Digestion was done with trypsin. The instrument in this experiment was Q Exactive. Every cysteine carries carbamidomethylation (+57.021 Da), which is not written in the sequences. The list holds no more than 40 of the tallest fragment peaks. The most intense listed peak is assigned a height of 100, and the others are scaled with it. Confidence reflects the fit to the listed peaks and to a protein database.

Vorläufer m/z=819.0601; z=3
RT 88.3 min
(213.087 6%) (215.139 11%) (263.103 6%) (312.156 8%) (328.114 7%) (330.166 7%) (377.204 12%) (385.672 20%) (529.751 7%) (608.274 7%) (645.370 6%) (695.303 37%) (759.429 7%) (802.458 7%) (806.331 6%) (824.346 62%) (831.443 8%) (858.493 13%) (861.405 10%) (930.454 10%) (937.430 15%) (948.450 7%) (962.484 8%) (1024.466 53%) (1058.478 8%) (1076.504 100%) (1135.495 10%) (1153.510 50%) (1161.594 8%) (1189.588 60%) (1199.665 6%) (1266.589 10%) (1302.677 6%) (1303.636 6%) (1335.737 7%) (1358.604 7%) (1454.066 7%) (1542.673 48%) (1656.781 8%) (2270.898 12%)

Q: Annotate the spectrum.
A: 377.204 is y3, 608.274 is y5, 695.303 is y6, 824.346 is y7, 937.430 is y8, 1024.466 is y9, 1153.510 is y10, 1266.589 is y11, 213.087 is b2, 328.114 is b3, 861.405 is b8, 948.450 is b9, 1076.504 is b10, 1189.588 is b11, 1302.677 is b12, 806.331 is y7-H2O, 1135.495 is y10-H2O, 529.751 is b10-H2O^2, 1161.594 is a11, 312.156 is internal IES-H2O, 330.166 is internal IES

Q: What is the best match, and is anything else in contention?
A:
1) DPDPLHSVSQIIESIESCATEK	99%